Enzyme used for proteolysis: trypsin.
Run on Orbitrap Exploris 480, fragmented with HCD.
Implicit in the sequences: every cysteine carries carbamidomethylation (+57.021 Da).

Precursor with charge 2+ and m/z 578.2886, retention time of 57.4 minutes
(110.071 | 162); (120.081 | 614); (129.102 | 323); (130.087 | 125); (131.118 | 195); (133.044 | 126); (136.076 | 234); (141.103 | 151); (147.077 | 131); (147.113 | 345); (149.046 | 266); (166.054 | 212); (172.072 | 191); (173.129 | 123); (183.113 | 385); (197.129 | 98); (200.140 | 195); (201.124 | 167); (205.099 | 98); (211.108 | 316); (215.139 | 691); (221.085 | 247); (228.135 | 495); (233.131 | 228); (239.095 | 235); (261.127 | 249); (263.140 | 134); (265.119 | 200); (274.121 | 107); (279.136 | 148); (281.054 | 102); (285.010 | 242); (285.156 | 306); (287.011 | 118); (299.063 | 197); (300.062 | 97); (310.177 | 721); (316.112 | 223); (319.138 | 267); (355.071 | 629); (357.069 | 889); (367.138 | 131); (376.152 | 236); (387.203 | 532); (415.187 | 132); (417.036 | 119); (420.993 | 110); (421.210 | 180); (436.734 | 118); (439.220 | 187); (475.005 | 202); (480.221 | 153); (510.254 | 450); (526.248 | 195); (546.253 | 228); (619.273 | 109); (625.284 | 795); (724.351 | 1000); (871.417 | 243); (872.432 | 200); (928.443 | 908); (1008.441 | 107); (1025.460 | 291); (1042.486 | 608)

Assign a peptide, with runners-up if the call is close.
INGFVDAEYK [99%]

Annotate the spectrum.
147.11,y1 +K
310.18,y2 +Y
439.22,y3 +E
510.25,y4 +A
625.28,y5 +D
724.35,y6 +V
871.42,y7 +F
928.44,y8 +G
1042.49,y9 +N
228.14,b2 +IN
285.16,b3 +G
129.10,y1-H2O
130.09,y1-NH3
421.21,y3-H2O
1025.46,y9-NH3
211.11,b2-NH3
200.14,a2
172.07,internal-NG
205.10,internal-GF
316.11,internal-DAE
319.14,internal-NGF
120.08,imm F
136.08,imm Y

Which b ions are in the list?
b2 and b3.